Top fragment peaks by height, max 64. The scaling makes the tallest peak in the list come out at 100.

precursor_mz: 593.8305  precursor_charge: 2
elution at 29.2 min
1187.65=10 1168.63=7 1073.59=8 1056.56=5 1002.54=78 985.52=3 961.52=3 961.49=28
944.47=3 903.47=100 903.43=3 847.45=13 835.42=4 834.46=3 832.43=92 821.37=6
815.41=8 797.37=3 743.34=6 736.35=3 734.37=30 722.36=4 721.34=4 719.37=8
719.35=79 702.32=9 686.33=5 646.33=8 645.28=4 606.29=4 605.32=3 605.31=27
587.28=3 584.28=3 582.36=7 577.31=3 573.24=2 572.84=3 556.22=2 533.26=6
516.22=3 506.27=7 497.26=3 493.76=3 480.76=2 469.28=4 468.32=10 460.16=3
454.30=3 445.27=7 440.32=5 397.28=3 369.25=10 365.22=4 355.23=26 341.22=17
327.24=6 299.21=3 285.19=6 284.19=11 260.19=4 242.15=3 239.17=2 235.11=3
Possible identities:
- LAVALNC(cam)GQIK 0.99
Chemical formula: C51H91N15O15S; Theoretical neutral mass: 1185.6540 Da; Error: -6.3 ppm; Share of listed intensity explained: 65%; Bond coverage: 7 of 10; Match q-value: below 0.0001; Organism: Caulobacter vibrioides; Specificity: one end was not made by the enzyme; Order not fixed by the main ion series: G8-K11
Ion assignments:
  242.15 int QI
  284.19 b3
  327.24 a4
  355.23 b4
  440.32 a5
  445.27 y4
  460.16 int NC(cam)GQ
  468.32 b5
  582.36 b6
  605.31 y5
  702.32 y6-NH3
  719.35 y6
  815.41 y7-NH3
  832.43 y7
  903.47 y8
  985.52 y9-NH3
  1002.54 y9
  1056.56 y10-NH3
  1073.59 y10

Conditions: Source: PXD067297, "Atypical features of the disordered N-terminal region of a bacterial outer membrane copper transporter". This sample is of Caulobacter vibrioides NA1000 origin. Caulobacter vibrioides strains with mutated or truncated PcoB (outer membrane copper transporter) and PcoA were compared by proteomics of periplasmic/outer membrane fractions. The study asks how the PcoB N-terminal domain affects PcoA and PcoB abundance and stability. Sample conditions: strain: NA1000; medium: PYE. The enzyme used for digestion was trypsin. Spectra from timsTOF Pro.